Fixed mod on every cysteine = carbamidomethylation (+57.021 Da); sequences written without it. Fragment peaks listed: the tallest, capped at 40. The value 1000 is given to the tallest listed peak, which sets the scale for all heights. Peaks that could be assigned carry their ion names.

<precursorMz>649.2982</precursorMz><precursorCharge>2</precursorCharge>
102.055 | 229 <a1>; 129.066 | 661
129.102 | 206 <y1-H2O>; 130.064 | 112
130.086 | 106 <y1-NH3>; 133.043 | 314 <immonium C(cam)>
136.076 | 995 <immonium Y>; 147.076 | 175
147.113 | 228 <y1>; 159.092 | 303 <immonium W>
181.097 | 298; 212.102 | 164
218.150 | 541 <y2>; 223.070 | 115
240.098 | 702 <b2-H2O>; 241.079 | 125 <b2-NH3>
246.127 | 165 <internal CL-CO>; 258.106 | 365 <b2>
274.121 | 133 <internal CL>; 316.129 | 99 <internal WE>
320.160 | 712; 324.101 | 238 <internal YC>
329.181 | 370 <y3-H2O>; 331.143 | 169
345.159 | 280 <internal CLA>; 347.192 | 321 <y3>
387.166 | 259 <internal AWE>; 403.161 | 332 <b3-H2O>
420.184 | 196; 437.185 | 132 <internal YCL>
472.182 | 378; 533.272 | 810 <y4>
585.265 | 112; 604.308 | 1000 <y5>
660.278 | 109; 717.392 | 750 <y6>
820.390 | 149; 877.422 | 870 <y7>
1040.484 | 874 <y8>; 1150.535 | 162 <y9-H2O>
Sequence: EQYCLAWEAK
ID confidence: very strong, 99%
Theoretical neutral mass: 1296.5809 Da
Error: +0.7 ppm
Bonds covered: 8 of 9
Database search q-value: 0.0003
Order taken from the database: E1-Q2

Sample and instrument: Digestion enzyme: trypsin. Acquired on Orbitrap Fusion Lumos.